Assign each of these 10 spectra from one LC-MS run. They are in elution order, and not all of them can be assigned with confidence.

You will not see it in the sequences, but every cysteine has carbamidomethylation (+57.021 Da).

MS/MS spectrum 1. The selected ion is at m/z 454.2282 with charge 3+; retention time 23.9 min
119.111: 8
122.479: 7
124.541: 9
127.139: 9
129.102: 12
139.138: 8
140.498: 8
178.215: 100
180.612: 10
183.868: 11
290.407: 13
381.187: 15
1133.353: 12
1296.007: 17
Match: KEVQDEEK[GG]NK
Confidence: very low, 35%
Not ruled out: K[GG]EVQDEEKNK - very low, 20%
Same sequence; the site is what is uncertain.
Precursor neutral mass: 1359.663 Da
Fragment annotation (first sequence): y1-H2O = 129.102, y5^2 = 381.187

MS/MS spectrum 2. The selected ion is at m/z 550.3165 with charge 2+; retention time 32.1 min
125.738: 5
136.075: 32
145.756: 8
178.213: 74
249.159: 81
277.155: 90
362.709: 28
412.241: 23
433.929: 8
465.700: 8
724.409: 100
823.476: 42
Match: no peptide assigned
Precursor neutral mass: 1098.618 Da

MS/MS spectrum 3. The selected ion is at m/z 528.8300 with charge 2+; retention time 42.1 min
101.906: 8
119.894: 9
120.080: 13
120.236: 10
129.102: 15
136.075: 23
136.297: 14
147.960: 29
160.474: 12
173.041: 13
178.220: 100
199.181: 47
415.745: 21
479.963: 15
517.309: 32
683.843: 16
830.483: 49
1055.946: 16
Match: LIAK[GG]AASIR
Confidence: low, 50%
Not ruled out: none
Precursor neutral mass: 1055.645 Da
Fragment annotation: a2 = 199.181, y7^2 = 415.745, y5 = 517.309, y7 = 830.483

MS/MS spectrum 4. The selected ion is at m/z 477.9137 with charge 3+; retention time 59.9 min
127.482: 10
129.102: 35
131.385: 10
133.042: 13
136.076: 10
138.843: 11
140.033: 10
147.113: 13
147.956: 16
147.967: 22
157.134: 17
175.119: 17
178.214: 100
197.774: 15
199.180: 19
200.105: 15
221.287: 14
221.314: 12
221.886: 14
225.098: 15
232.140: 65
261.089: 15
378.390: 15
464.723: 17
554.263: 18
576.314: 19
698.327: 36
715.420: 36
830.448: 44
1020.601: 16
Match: no reliable match
Precursor neutral mass: 1430.719 Da

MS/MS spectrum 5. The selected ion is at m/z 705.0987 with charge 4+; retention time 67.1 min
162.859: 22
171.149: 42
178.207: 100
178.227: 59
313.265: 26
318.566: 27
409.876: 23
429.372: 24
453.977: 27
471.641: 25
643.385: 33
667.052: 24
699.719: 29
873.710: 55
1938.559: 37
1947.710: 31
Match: no peptide assigned
Precursor neutral mass: 2816.366 Da

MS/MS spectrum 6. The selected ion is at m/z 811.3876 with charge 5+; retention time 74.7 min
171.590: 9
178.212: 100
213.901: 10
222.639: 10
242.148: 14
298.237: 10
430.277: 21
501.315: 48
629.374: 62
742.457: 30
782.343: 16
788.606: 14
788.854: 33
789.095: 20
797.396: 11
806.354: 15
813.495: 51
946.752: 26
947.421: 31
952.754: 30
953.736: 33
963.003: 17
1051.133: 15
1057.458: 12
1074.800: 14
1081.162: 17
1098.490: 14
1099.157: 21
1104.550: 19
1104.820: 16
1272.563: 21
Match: unidentified
Precursor neutral mass: 4051.902 Da

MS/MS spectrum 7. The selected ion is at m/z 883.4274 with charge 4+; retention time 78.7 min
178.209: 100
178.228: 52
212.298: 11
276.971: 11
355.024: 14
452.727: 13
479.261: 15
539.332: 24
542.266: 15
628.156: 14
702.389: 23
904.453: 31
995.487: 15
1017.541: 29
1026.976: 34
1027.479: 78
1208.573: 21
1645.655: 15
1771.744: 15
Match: unidentified
Precursor neutral mass: 3529.680 Da

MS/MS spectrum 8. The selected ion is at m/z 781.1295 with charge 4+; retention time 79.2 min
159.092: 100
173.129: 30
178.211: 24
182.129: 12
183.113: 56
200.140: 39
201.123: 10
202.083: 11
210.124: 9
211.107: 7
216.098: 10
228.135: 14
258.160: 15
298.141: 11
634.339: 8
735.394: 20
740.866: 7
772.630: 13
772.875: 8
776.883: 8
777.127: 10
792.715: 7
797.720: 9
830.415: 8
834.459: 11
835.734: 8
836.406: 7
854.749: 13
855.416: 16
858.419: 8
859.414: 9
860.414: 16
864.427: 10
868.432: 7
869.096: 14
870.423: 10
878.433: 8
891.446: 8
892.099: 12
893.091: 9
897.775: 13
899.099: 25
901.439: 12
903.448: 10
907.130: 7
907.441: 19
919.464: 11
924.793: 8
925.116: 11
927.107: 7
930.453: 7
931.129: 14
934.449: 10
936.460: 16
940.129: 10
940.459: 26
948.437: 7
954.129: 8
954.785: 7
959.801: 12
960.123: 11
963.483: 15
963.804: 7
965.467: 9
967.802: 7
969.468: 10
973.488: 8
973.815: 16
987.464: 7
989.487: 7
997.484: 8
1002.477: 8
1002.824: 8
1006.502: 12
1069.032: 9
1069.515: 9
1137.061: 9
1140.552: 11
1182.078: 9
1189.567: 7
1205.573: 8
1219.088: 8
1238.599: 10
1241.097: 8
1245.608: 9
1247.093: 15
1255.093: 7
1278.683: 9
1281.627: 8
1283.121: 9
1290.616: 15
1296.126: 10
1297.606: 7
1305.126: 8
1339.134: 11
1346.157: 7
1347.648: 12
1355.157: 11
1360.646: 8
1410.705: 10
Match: unknown
Precursor neutral mass: 3120.489 Da

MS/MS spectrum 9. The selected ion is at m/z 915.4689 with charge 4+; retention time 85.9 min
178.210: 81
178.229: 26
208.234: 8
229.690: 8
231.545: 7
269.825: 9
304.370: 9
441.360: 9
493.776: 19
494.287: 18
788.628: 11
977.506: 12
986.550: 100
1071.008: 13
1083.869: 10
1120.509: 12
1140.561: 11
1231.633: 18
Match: VGLSYIYNTVQQHK[GG]PEQGSLANMPNLDSVTLK
Confidence: low, 60%
Not ruled out: none
Precursor neutral mass: 3657.846 Da
Fragment annotation: y9^2 = 493.776, b16-H2O^2 = 977.506, y9 = 986.550, y11 = 1231.633

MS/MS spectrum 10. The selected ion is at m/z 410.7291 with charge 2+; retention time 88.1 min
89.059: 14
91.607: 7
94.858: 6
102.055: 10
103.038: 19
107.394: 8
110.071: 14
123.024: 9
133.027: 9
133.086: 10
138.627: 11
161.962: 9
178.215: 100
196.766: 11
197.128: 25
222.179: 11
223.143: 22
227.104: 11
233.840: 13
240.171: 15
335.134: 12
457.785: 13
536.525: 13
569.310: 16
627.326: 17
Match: no confident match
Precursor neutral mass: 819.444 Da

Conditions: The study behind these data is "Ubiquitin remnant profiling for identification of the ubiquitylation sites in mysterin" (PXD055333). organism=Homo sapiens. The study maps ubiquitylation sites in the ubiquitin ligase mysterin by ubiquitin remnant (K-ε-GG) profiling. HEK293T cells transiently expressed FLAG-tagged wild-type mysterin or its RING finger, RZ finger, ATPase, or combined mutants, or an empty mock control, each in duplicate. Sample conditions: strain: HEK293T; material: cells; genotype: mysterin RING finger mutant (H4014N) overexpression; extract: K-ε-GG ubiquitin remnant peptide enrichment. Cleavage enzyme: trypsin. Peptides were fragmented with HCD and the spectra were recorded on Orbitrap Fusion Lumos.